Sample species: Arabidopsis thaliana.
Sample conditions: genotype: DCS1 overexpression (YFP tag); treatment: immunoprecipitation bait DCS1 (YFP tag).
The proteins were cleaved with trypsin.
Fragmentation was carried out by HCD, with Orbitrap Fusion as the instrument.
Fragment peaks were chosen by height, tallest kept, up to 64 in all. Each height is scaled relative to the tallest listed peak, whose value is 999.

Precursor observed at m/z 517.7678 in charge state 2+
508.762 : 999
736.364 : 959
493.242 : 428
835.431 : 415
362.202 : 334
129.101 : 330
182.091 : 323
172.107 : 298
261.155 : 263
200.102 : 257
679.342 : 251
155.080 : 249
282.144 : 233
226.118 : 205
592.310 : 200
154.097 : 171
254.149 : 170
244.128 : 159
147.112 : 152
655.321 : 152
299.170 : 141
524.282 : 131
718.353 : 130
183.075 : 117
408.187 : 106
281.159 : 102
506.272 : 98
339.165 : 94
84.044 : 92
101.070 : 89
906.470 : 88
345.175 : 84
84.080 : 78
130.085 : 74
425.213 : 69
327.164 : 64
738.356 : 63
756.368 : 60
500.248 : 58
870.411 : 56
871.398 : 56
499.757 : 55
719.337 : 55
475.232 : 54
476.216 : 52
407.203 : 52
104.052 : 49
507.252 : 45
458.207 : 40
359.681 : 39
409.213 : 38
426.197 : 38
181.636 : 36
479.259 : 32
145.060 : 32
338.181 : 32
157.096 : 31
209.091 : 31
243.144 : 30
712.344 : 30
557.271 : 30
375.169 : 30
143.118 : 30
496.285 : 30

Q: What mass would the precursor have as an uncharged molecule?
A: 1033.521 Da. Working: subtract the proton mass 1.00728 from the m/z, then multiply by 2.

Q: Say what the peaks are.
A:
84.044 imm(Q-NH3)
84.080 imm(K-NH3)
101.070 a1
104.052 imm(M)
129.101 y1-H2O
130.085 y1-NH3
145.060 internal GS
147.112 y1
157.096 internal VG
172.107 a2
182.091 b2-H2O
183.075 b2-NH3
200.102 b2
243.144 y2-H2O
244.128 y2-NH3
261.155 y2
281.159 b3-H2O
282.144 b3-NH3
299.170 b3
338.181 b4-H2O
339.165 b4-NH3
345.175 y3-NH3
359.681 y7-H2O²⁺
362.202 y3
375.169 internal GSVM
409.213 y8-H2O²⁺
425.213 b5-H2O
426.197 b5-NH3
475.232 y4-H2O
476.216 y4-NH3
493.242 y4
508.762 precursor-H2O²⁺
524.282 b6-H2O
592.310 y5
655.321 b7-H2O
679.342 y6
718.353 y7-H2O
719.337 y7-NH3
736.364 y7
756.368 b8-H2O
835.431 y8
870.411 b9-H2O
871.398 b9-NH3
906.470 y9

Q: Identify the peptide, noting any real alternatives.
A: QAVGSVMTNK
Reliability: high
Alternative assignments: -

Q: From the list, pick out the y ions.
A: y1, y2, y3, y4, y5, y6, y7, y8 and y9.

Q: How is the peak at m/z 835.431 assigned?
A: The identity of the m/z 835.431 peak is y8: the last 8 residues (VGSVMTNK), charge 1+.

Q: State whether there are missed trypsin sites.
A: No site was missed.

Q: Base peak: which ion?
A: m/z: 508.762 | Ion: precursor-H2O²⁺ | Description: the whole peptide after loss of water